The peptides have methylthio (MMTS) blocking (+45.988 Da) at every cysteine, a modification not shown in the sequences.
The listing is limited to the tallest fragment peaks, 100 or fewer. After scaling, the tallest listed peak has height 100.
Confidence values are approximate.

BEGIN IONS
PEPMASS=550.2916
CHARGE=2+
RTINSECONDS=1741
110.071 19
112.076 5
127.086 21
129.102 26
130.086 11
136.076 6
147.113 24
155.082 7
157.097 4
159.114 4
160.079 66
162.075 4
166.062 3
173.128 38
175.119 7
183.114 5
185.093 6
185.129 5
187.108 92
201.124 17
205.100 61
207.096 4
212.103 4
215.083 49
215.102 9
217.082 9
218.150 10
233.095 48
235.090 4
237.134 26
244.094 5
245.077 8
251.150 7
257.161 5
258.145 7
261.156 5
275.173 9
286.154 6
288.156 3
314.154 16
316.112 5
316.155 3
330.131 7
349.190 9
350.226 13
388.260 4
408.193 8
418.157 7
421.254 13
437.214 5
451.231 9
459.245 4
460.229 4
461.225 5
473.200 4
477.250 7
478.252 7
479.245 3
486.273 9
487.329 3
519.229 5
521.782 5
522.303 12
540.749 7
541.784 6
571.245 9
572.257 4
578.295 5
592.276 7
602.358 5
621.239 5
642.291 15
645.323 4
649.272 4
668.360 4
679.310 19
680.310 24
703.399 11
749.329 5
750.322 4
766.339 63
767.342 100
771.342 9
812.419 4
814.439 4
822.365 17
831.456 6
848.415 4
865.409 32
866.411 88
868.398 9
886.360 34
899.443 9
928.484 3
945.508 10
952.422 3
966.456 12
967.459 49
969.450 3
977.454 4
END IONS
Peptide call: GPNQTDVLQK
Chance of being right: 0.90
Mods: none | Chemical formula: C46H78N14O17 | Precursor mass error: +1.6 ppm | Explained intensity: 12% | Cleavages seen: 9 of 9 | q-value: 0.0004 | Organism: Rattus norvegicus | Observed mass: 1098.569 Da | Stretches of unproven order: none
Explained peaks:
ion	m/z
a2	127.09
y1-H2O	129.10
y1-NH3	130.09
y1	147.11
b2	155.08
y2-H2O	257.16
y2-NH3	258.15
y2	275.17
y3	388.26
y4	487.33
y9++	521.78
p-NH3++	541.78
y5	602.36
y6	703.40
y7-NH3	814.44
y7	831.46
y8-NH3	928.48
y8	945.51
Further peaks fit a co-eluting peptide: DVDEAYM(ox)NK, charge 2, m/z 550.73; its peaks: b2 215.10, y2 261.16, b3 330.13, y3 408.19, y5 642.29, y6 771.34, y7 886.36

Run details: Organism: Rattus norvegicus. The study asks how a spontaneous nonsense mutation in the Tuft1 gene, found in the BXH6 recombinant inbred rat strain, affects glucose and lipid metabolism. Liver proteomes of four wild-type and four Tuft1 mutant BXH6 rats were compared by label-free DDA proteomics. Conditions of this sample: strain: BXH6 recombinant inbred; material: liver; genotype: wild type. Protein cleavage by trypsin. How were the spectra acquired? On Orbitrap Exploris 480, using HCD.